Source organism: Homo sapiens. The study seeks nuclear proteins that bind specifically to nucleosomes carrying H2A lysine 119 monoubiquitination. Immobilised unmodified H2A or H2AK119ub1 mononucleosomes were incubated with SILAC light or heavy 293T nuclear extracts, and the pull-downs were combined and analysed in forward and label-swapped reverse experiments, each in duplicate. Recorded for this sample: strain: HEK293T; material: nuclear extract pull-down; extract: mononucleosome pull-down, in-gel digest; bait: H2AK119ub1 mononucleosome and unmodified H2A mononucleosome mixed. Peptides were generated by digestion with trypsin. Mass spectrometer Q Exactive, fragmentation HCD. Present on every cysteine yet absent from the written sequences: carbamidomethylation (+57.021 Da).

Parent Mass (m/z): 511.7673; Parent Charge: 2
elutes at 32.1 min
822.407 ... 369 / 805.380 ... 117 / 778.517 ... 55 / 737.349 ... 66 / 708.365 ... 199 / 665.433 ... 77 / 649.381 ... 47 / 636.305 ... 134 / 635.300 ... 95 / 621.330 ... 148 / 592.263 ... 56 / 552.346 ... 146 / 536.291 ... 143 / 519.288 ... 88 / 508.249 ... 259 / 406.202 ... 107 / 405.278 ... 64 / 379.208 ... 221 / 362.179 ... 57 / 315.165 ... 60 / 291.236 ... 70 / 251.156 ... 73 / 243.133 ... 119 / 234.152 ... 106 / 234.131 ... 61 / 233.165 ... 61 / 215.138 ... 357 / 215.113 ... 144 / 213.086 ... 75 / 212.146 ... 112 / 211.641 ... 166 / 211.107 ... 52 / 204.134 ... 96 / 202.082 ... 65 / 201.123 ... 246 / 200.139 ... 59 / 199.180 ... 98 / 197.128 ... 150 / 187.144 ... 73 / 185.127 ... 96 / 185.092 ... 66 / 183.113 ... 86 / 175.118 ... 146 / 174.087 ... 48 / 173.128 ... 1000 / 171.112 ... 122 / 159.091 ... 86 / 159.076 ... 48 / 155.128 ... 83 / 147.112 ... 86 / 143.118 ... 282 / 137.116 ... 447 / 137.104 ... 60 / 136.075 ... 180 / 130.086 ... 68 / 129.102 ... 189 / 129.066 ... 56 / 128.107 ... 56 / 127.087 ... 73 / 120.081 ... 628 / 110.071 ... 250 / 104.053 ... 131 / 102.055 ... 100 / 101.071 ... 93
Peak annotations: nothing assigned
Proposed peptides: unknown